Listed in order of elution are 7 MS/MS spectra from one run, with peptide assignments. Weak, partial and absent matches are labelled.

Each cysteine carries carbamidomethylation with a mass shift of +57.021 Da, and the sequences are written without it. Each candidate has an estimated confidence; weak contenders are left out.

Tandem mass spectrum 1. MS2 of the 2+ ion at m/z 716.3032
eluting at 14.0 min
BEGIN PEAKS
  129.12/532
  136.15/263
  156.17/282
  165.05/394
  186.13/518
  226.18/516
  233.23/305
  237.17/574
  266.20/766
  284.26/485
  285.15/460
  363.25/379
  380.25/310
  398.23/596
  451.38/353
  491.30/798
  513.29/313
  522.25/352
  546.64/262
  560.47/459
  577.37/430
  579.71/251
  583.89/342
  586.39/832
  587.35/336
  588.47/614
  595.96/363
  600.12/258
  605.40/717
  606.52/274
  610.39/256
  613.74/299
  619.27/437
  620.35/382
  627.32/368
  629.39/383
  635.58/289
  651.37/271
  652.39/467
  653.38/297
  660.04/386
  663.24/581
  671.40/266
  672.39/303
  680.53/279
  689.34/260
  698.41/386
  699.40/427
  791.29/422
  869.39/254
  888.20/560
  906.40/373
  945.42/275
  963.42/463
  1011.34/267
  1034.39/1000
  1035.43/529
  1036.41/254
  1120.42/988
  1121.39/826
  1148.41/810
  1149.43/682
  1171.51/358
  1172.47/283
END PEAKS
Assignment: IFHAGDCGMHHK and a sodium ion in place of a proton (+21.982 Da), position not fixed by the fragments (highly likely, 90%)
Taxon: Homo sapiens
Ions assigned:
129.12  y1-H2O
233.23  a2
266.20  y2-H2O
284.26  y2
380.25  b3-H2O
398.23  b3
586.39  y10(2+)
660.04  y11(2+)
663.24  b6
906.40  y7
945.42  y8-H2O
963.42  y8
1011.34  b9
1034.39  y9
1035.43  y9+i
1148.41  b10
1149.43  b10+i
1171.51  y10
1172.47  y10+i

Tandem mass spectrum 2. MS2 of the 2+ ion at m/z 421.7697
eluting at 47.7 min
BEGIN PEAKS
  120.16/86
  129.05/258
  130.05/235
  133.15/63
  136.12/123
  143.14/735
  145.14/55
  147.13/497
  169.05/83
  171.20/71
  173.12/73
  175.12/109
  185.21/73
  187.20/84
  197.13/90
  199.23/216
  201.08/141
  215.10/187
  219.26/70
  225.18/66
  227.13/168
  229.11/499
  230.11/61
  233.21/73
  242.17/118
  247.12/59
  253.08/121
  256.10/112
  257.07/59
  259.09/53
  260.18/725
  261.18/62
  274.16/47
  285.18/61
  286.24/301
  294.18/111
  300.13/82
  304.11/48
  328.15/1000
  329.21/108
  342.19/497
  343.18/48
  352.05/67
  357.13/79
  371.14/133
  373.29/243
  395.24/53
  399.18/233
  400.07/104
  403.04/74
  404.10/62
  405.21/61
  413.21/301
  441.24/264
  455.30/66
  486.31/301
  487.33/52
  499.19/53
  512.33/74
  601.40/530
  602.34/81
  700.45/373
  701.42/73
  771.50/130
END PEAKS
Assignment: AAVDLIIK (almost certain, 99%)
Explained intensity: 38%
Bond coverage: 7 of 7
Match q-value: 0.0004
Taxon: Homo sapiens
Residues whose order the peaks leave open: none
Ions assigned:
129.05  y1-H2O
143.14  b2
147.13  y1
242.17  b3
260.18  y2
357.13  b4
373.29  y3
486.31  y4
487.33  y4+i
601.40  y5
602.34  y5+i
700.45  y6
701.42  y6+i
771.50  y7

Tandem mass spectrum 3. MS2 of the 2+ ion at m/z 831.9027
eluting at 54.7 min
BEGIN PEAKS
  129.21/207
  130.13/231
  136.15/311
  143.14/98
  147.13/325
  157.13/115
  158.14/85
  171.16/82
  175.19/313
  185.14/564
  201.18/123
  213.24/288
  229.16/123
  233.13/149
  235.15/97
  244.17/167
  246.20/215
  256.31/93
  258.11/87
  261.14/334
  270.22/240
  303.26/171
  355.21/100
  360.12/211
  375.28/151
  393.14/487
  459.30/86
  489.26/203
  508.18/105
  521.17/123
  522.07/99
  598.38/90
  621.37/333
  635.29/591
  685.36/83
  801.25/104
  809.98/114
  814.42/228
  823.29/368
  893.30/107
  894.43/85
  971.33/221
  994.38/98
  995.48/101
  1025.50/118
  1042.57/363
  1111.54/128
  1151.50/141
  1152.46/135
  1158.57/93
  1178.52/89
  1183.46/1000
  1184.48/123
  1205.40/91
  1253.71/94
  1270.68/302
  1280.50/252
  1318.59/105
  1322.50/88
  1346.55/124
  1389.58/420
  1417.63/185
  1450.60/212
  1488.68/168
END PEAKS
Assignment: VIGIECSSISDYAVK plus a sodium ion in place of a proton (+21.982 Da), site not determined (highly likely, 90%)
Taxon: Homo sapiens
Ions assigned:
130.13  y1-NH3
136.15  immonium Y
147.13  y1
185.14  a2
213.24  b2
229.16  y2-NH3
246.20  y2
270.22  b3
355.21  a4
823.29  prec-H2O(2+)
1151.50  y10
1183.46  b11
1184.48  b11+i
1280.50  y11
1318.59  a12
1346.55  b12
1417.63  b13
1450.60  y13
1488.68  a14

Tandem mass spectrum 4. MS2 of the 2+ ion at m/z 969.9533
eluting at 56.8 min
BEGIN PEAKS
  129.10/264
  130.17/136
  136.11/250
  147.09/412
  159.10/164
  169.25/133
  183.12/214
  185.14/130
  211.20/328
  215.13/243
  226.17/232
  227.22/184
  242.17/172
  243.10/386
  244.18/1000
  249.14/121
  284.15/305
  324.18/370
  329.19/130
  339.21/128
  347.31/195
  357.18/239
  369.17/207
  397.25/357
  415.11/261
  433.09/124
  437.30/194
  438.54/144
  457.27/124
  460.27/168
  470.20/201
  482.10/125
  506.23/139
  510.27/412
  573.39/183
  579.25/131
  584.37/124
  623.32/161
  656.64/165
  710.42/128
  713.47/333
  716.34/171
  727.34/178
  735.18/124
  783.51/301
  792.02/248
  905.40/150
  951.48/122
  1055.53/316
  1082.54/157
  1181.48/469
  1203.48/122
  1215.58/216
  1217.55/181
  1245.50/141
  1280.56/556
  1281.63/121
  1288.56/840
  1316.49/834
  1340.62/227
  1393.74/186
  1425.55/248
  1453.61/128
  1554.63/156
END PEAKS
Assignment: not identified

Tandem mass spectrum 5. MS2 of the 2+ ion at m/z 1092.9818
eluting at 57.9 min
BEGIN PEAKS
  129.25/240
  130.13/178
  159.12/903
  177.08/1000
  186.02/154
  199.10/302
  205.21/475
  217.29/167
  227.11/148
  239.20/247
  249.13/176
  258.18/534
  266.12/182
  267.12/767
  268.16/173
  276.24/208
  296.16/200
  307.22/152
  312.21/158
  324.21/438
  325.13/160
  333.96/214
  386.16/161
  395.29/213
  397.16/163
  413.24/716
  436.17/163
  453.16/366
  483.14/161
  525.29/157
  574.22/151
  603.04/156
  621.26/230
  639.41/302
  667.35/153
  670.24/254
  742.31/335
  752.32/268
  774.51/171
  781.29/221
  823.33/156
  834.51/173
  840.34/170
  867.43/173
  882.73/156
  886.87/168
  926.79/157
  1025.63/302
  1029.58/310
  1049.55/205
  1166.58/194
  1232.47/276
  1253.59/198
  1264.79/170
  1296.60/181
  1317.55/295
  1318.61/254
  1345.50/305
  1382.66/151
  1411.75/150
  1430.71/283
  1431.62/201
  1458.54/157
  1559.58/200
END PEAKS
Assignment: none found

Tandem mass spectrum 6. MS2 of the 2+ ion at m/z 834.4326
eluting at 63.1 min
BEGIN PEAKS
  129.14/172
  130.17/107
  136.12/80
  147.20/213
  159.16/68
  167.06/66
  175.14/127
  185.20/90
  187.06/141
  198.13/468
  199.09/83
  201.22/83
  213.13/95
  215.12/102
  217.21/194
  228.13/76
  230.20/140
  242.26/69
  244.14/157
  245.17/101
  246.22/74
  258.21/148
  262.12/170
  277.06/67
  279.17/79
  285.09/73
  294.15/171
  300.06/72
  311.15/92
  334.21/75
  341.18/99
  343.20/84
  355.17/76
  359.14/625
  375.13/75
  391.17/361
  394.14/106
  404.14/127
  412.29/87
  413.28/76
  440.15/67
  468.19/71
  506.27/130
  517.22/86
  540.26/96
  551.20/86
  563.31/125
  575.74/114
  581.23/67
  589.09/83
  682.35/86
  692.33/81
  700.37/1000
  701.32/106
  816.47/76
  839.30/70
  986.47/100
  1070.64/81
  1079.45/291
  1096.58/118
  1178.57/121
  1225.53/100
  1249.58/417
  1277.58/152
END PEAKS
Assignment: KAQDEGLLSDVVPFK with a sodium ion in place of a proton (+21.982 Da); the site is not settled (highly likely, 90%)
Taxon: Homo sapiens
Ions assigned:
129.14  y1-H2O
147.20  y1
277.06  y2-NH3
294.15  y2
300.06  a3
311.15  b3-NH3
391.17  y3
1079.45  b10
1096.58  y10
1178.57  b11
1225.53  y11
1249.58  a12
1277.58  b12

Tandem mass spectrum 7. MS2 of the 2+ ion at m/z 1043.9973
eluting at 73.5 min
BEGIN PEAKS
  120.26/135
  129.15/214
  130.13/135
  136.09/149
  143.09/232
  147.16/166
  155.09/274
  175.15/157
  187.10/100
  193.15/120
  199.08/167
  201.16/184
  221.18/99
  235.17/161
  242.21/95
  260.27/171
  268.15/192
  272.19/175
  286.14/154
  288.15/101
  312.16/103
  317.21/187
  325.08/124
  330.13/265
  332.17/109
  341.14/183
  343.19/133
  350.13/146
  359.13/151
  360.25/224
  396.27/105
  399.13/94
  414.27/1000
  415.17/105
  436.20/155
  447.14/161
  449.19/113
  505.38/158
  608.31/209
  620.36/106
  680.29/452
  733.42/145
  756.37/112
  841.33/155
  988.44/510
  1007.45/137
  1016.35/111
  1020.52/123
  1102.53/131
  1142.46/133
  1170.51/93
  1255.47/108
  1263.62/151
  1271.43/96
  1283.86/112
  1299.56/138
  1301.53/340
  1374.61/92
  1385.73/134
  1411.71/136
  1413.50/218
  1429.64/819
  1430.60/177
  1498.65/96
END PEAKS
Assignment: AAESLADPTEYENLFPGLK and a sodium ion in place of a proton (+21.982 Da), position not fixed by the fragments (highly likely, 90%)
Taxon: Homo sapiens
Ions assigned:
120.26  immonium F
129.15  y1-H2O
136.09  immonium Y
143.09  b2
147.16  y1
242.21  y2-H2O
260.27  y2
272.19  b3
317.21  y3
341.14  b4-H2O
359.13  b4
396.27  y4-H2O
414.27  y4
415.17  y4+i
1102.53  y9
1299.56  b12
1411.71  y12-H2O
1413.50  b13
1429.64  y12
1430.60  y12+i

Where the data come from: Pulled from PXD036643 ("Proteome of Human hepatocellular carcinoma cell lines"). Sample source (organism): Homo sapiens. Sample conditions: run type: fraction series; strain: HCCLM3; material: cultured cells; health: hepatocellular carcinoma; medium: DMEM with 10% fetal bovine serum; extract: whole-cell lysate tryptic peptides, high-pH reversed-phase fractionated; fraction: 4. Proteins were proteolysed with trypsin. How were the spectra acquired? On Q Exactive HF, using HCD. Fragment m/z values are accurate only to about 0.5.